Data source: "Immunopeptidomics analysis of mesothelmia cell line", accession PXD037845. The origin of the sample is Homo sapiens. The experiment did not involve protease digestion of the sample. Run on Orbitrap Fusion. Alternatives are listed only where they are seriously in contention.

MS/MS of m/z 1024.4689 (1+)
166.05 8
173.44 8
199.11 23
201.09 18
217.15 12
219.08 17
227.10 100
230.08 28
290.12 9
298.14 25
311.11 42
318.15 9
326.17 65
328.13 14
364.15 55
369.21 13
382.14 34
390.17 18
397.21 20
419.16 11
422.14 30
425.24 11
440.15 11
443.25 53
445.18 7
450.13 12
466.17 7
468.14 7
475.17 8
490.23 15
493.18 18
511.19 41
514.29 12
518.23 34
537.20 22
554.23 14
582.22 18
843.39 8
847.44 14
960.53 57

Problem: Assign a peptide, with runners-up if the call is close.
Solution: AEYM(+15.99)APEVV
How sure: secure
Lower-ranked matches: nothing close

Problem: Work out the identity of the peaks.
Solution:
mz,ion
201.09,b2
217.15,y2
298.14,int(APE)
326.17,int(PEV)
364.15,b3
382.14,int(YM(+15.99)A)
397.21,int(APEV)
422.14,int(EYM(+15.99)-H2O)
425.24,y4-H2O
440.15,int(EYM(+15.99))
443.25,y4
445.18,int(M(+15.99)APE)
493.18,b4-H2O
511.19,b4
514.29,y5
518.23,b5-CH4SO
554.23,a5
582.22,b5
843.39,b8-CH4SO

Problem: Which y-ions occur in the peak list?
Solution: y2, y4 and y5.

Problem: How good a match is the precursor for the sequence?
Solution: With a calculated m/z of 1024.4656, the error comes to +3.2 ppm.

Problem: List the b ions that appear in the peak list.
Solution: b2, b3, b4 and b5.

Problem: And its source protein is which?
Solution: MAP kinase-interacting serine/threonine-protein kinase 2 (MKNK2, Q9HBH9), residues 254 to 262 (shared; other genes: 1).